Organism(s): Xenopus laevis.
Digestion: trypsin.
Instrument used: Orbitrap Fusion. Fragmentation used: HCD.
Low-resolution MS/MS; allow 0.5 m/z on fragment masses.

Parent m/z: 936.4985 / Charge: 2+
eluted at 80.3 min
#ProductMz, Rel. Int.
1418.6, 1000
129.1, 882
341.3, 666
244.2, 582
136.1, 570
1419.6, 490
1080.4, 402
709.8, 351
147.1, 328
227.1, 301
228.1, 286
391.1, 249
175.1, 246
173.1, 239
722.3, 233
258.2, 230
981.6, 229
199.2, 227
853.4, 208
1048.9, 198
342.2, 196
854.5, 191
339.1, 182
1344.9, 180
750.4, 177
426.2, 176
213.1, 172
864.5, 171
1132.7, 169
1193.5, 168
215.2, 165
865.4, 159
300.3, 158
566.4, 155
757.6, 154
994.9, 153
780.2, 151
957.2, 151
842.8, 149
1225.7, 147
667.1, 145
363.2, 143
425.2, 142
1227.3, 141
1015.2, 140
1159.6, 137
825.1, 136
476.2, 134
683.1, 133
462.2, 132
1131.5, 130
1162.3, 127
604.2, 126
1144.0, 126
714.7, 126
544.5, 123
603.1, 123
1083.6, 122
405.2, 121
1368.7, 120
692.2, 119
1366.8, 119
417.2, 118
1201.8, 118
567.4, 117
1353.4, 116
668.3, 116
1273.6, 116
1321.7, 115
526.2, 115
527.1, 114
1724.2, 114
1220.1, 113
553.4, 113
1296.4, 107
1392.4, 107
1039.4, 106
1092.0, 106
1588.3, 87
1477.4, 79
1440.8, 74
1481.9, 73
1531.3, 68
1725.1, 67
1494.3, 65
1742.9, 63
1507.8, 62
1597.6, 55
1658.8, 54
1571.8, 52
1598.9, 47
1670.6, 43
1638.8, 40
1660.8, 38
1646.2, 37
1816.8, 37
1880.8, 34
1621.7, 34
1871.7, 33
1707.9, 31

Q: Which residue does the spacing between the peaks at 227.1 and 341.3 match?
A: Taking the difference yields 114.2, in agreement with asparagine (N), residue mass 114.0.

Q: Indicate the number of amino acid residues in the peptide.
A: 18 residues in total.

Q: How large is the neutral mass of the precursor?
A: (m/z − 1.00728) × 2 = 1870.982 Da.

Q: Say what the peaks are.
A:
| m/z | ion |
|---|---|
| 147.1 | y1 +K |
| 722.3 | y7 |
| 853.4 | y8 +M |
| 981.6 | y9 +Q |
| 1080.4 | y10 +V |
| 1193.5 | y11 +L |
| 1321.7 | y13 +GA |
| 1418.6 | y14 +P |
| 709.8 | y14^2 |
| 227.1 | b2 +LL |
| 341.3 | b3 +N |
| 129.1 | y1-H2O |
| 258.2 | y2-H2O |
| 757.6 | y15-H2O^2 |
| 1132.7 | b11-H2O |
| 1707.9 | b17-H2O |
| 199.2 | a2 |
| 426.2 | a4 |
| 1419.6 | y14 iso1 |

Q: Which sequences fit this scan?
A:
#1 LLNLPGALVQMGSNSTEK, probability 99%